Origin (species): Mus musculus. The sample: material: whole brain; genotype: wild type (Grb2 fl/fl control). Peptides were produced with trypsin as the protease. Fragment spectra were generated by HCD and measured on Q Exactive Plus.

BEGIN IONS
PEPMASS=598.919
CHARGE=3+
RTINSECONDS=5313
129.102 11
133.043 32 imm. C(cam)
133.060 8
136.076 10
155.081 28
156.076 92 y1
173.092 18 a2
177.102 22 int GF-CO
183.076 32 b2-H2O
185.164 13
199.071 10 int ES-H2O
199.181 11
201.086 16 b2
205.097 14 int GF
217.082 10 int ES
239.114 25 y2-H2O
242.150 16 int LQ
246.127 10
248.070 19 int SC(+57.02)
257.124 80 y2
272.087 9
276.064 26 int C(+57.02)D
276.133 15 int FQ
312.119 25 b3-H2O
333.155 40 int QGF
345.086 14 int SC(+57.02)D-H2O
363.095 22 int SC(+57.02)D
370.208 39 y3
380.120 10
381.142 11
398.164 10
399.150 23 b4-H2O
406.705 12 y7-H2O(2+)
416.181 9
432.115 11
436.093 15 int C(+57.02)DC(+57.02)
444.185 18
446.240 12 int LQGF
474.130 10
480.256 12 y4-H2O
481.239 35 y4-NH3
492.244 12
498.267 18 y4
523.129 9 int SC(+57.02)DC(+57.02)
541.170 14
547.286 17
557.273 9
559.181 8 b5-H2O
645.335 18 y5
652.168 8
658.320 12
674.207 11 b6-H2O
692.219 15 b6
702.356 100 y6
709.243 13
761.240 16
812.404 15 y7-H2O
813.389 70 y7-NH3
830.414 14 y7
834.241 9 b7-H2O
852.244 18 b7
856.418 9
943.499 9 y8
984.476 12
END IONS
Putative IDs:
* EAESC(+57.02)DC(+57.02)LQGFQLTH (almost certain, 99%)
Elemental formula: C73H111N21O28S2 | Intensity explained: 77% | Bond coverage: 10 of 14 | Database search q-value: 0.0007 | Observed mass: 1793.735 Da | Order not shown by the fragments: E1-A2, E3-D6